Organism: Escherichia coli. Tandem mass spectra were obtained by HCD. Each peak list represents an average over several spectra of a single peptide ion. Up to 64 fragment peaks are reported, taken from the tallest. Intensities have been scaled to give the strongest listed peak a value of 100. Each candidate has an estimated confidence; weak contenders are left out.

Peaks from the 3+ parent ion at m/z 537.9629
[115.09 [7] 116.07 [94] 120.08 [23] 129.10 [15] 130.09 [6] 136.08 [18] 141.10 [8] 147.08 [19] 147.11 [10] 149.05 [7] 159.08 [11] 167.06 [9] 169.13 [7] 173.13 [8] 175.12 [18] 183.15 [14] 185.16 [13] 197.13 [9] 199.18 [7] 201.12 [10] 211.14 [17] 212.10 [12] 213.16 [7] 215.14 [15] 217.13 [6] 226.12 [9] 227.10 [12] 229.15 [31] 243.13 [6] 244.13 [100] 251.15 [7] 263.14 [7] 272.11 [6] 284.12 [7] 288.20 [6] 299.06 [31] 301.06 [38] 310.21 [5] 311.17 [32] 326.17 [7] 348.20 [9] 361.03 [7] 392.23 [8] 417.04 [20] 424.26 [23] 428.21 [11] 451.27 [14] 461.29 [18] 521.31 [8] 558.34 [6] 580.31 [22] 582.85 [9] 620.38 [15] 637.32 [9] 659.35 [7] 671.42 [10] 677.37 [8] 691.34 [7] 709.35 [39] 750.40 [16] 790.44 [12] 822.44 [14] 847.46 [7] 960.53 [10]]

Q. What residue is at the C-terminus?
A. That is arginine (R).

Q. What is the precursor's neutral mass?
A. By the relation M = (m/z − 1.00728) × 3, M is 1610.867 Da.

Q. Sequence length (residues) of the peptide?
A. A total of 13 residues.

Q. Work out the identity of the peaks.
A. 175.12 is y1; 288.20 is y2; 451.27 is y3; 580.31 is y4; 709.35 is y5; 822.44 is y6; 677.37 is b6; 790.44 is b7; 691.34 is y5-H2O; 659.35 is b6-H2O; 120.08 is imm. F; 136.08 is imm. Y

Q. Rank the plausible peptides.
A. KFQSVSLLEEYLR
Probability: 0.99